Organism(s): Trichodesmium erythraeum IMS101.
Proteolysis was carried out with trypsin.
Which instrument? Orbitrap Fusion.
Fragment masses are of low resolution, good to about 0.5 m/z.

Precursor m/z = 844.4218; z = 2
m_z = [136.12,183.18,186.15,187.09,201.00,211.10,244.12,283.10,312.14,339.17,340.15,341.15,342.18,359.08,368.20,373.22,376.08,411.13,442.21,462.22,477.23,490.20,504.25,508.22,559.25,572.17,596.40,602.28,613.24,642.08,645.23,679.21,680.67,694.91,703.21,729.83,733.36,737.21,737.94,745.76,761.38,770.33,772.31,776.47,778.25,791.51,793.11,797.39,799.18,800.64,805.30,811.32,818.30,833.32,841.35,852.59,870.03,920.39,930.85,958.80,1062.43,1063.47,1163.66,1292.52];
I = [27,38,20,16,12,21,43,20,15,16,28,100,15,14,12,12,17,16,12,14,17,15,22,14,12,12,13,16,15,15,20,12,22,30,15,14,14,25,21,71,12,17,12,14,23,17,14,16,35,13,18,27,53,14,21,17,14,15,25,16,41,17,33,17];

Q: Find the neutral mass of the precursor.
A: Result 1686.829 Da; calc: (m/z − 1.00728) × 2.

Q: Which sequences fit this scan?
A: ANPIETPFQADYPPK
How sure: confident, 99%

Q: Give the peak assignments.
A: 244.12 = y(2) +PK | 341.15 = y(3) +P | 504.25 = y(4) +Y | 818.30 = y(7) +QAD | 1062.43 = y(9) +PF | 1163.66 = y(10) +T | 1292.52 = y(11) +E | 186.15 = b(2) +AN | 283.10 = b(3) +P | 602.28 = y(5)-NH3 | 508.22 = b(5)-NH3 | 368.20 = a(4) | 136.12 = imm(Y) | 1063.47 = y(9)+i

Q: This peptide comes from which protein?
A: Sulfotransferase (Tery_1481, Q115Q4), residues 209 to 223.

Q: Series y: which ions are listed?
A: y2, y3, y4, y7, y9, y10 and y11.

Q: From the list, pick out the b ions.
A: b2 and b3.